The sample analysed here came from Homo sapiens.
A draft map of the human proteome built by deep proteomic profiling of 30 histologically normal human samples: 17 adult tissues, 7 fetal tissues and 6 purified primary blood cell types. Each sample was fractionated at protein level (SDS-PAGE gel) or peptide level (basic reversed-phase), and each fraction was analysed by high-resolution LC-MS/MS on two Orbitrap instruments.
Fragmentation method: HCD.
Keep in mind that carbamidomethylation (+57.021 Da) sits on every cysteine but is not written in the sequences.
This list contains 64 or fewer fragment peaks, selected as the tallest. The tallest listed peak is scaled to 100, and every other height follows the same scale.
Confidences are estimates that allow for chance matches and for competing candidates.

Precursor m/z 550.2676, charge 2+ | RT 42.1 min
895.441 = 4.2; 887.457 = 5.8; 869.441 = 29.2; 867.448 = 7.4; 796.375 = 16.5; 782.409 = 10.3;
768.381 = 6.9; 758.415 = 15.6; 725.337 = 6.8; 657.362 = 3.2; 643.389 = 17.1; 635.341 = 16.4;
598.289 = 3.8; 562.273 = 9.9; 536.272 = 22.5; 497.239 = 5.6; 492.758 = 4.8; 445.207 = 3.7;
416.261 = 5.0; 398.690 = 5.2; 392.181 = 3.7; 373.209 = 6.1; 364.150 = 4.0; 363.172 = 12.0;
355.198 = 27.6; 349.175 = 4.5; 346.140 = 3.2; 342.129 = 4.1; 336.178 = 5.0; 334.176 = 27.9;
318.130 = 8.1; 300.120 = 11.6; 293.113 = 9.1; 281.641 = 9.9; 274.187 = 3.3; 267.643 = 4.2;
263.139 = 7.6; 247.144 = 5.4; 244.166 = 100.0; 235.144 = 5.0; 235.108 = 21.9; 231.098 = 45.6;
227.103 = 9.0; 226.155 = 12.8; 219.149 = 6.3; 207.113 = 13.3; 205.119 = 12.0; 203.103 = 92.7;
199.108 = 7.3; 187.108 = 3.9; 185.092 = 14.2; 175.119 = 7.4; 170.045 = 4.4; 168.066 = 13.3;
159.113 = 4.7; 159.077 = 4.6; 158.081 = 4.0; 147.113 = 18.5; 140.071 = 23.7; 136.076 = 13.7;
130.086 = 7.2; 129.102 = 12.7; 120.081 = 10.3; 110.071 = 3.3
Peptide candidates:
#1 TESFVYEPK - confident, 99%
Modified residues: none
Error: -2.4 ppm
Share of listed intensity explained: 69%
Bonds covered: 7 of 8
Source protein: Gamma-interferon-inducible protein 16 (IFI16, Q16666)
Position in protein: 586-594
Precursor neutral mass: 1098.521 Da
Stretches of unproven order: T1-E2
Marked peaks:
ion	m/z
imm. F	120.081
y1-H2O	129.102
y1-NH3	130.086
imm. Y	136.076
y1	147.113
EP-CO internal	199.108
a2	203.103
SF-CO internal	207.113
FV-CO internal	219.149
y2-H2O	226.155
EP internal	227.103
b2	231.098
SF internal	235.108
VY-CO internal	235.144
y2	244.166
FV internal	247.144
VY internal	263.139
YE internal	293.113
b3-H2O	300.120
b3	318.130
SFV internal	334.176
ESF-H2O internal	346.140
y3-H2O	355.198
ESF internal	364.150
y3	373.209
VYE internal	392.181
SFVY internal	497.239
y4	536.272
y5	635.341
y6	782.409
y7	869.441